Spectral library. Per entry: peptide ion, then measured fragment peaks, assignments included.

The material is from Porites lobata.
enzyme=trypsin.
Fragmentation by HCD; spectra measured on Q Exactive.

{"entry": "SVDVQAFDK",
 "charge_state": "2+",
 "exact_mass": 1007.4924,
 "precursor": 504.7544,
 "mz_values": [70.066,72.081,84.081,86.097,87.056,97.394,101.071,110.072,114.092,120.081,129.102,130.086,136.076,147.113,148.060,159.113,169.133,178.053,185.165,187.108,187.144,210.025,211.144,215.103,215.139,217.137,245.132,251.068,261.144,262.139,302.135,343.161,409.208,414.198,480.246,511.297,591.277,608.304,707.373,822.399],
 "intensity_values": [663,1533,364,3638,505,398,304,276,472,1119,591,382,725,682,327,10000,299,349,580,2622,505,276,297,334,278,1019,1912,345,1688,451,803,565,529,476,672,279,312,324,563,1935],
 "annotation": ["","imm(V)","imm(K-NH3)","","","","imm(Q)","","","imm(F)","y1-H2O","y1-NH3","","y1","","a2","","","","b2","","","","int(VD)","","","","","","y2","b3","int(DVQ)","y3","int(DVQA)","y4","","y5-NH3","y5","y6","y7"]}
ID confidence: 0.99

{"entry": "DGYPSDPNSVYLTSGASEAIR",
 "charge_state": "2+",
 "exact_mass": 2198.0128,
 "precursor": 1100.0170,
 "mz_values": [175.119,210.025,212.103,282.108,299.135,300.119,336.119,359.240,380.193,398.203,433.171,463.182,511.214,575.315,598.246,635.230,646.352,679.304,697.315,703.373,782.901,790.405,860.378,891.452,923.451,923.948,932.457,973.461,1004.536,1013.989,1014.508,1032.425,1167.600,1266.669,1353.701,1467.745,1564.796,1679.820,1766.855,1863.909],
 "intensity_values": [1511,1240,848,2654,755,9087,1213,1122,854,798,496,720,1030,1317,623,801,537,1066,1594,1960,2123,3696,581,5825,699,1132,6323,511,4346,571,556,656,10000,1863,1534,643,7939,777,746,929],
 "annotation": ["y1","","int(PN)","int(PSD-H2O)","int(PNS)","int(PSD)","b3","y3","","int(PNSV)","b4","int(YPSD)","int(PSDPN)","y5","int(PSDPNS)","b6","y6","","","y7","y15++","y8","","y9","y18-H2O++","y18-NH3++","y18++","","y10","y19++","","b10","y11","y12","y13","y14","y15","y16","y17","y18"]}
ID confidence: 0.99

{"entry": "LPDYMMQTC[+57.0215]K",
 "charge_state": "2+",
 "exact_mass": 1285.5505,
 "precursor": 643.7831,
 "mz_values": [120.081,129.102,130.086,136.076,147.113,172.071,178.053,183.149,185.092,185.165,201.123,210.025,211.144,213.087,229.118,234.145,235.143,249.159,263.139,277.154,291.166,292.129,307.143,326.171,376.150,381.213,408.191,427.197,455.193,536.249,587.240,649.315,667.290,720.351,798.330,833.436,961.393,996.496,1076.421,1173.473],
 "intensity_values": [4553,1815,668,2942,1893,553,931,1735,1235,652,2097,10000,892,3906,575,911,676,830,1261,670,1077,2225,1170,897,1646,1096,1367,688,599,696,4785,1278,1899,3049,1758,1343,2275,622,2544,842],
 "annotation": ["","y1-H2O","y1-NH3","imm(Y)","y1","","","a2","","","","","b2","","","","","","","","","","y2","b3","int(PDY)","","y3","","","y4","y9++","","y5","","y6","","y7","","y8","y9"]}
ID confidence: 0.99

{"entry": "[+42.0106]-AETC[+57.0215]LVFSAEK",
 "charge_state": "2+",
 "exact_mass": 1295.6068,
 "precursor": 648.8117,
 "mz_values": [102.055,114.055,120.081,129.102,130.086,133.043,147.113,182.081,185.092,201.123,213.087,229.118,235.108,243.098,258.145,260.197,262.085,263.103,276.155,286.140,314.081,326.135,344.145,347.193,373.118,376.188,395.156,413.166,434.225,475.183,486.164,504.177,526.251,574.733,581.293,680.361,793.445,805.324,953.476,1054.524],
 "intensity_values": [3867,3347,10000,3118,3259,709,5205,790,776,2910,1494,1794,2439,2783,1005,2269,979,1222,1262,780,976,2017,1575,1355,750,754,1954,1321,3098,912,801,707,1522,1431,4695,3728,2920,726,2260,1577],
 "annotation": ["imm(E)","b1","imm(F)","y1-H2O","y1-NH3","imm(C(cam))","y1","","","","","","int(FS)","b2","y2-H2O","","int(TC[+57.0215])","","y2","","","b3-H2O","b3","y3","","","","","y4","","b4-H2O","b4","","","y5","y6","y7","","y8","y9"]}
ID confidence: 0.99

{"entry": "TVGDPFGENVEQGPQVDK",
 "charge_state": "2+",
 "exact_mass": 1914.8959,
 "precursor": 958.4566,
 "mz_values": [147.113,173.128,201.123,210.025,217.133,226.118,245.128,258.145,262.140,270.108,302.150,355.161,361.208,373.171,431.193,545.236,586.319,599.282,603.240,617.293,643.341,644.301,754.374,763.863,771.398,772.372,803.356,858.397,882.431,900.442,999.515,1016.467,1113.553,1128.506,1242.595,1282.606,1299.617,1446.684,1543.739,1715.793],
 "intensity_values": [1494,8081,4856,1395,2329,762,1443,671,3330,614,564,520,1624,2205,1284,683,2017,823,629,1281,5596,832,1486,1110,1519,10000,905,695,923,4114,1593,691,3486,1041,1493,641,5166,1525,4375,1092],
 "annotation": ["y1","a2","b2","","int(PF-CO)","int(PQ)","int(PF)","b3","y2","int(GDP)","int(PFG)","b4-H2O","y3","b4","int(PFGE)","int(PFGEN)","y5","b6-H2O","","b6","y6","int(PFGENV)","y7-NH3","y14-NH3++","y7","y14++","b8","y16++","y8-H2O","y8","y9","b10","y10","","y11","","y12","y13","y14","y16"]}
ID confidence: 0.99

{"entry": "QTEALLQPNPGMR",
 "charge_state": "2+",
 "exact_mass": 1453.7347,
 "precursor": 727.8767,
 "mz_values": [101.071,120.081,136.076,171.149,175.119,185.092,199.144,201.087,210.025,212.103,213.087,230.114,245.077,251.068,277.118,302.135,324.119,341.146,342.129,359.156,395.156,412.182,413.166,430.193,460.233,525.267,526.249,543.277,638.350,671.329,718.869,766.408,782.361,799.387,885.442,912.471,1025.555,1079.392,1096.592,1225.637],
 "intensity_values": [651,715,939,981,1033,911,539,916,1018,1484,842,1417,702,630,982,666,781,856,1631,526,721,1204,4324,991,1481,1295,1545,635,709,10000,2632,719,1272,3979,629,5029,1696,542,1481,1387],
 "annotation": ["a1","","","","y1","","","int(EA)","","b2-H2O","b2-NH3","b2","","","","int(TEA)","","b3-H2O","b3-NH3","b3","","b4-H2O","b4-NH3","b4","y4","b5-H2O","b5-NH3","b5","b6-H2O","y6","parent-H2O++","b7-H2O","y7-NH3","y7","","y8","y9","","y10","y11"]}
ID confidence: 0.99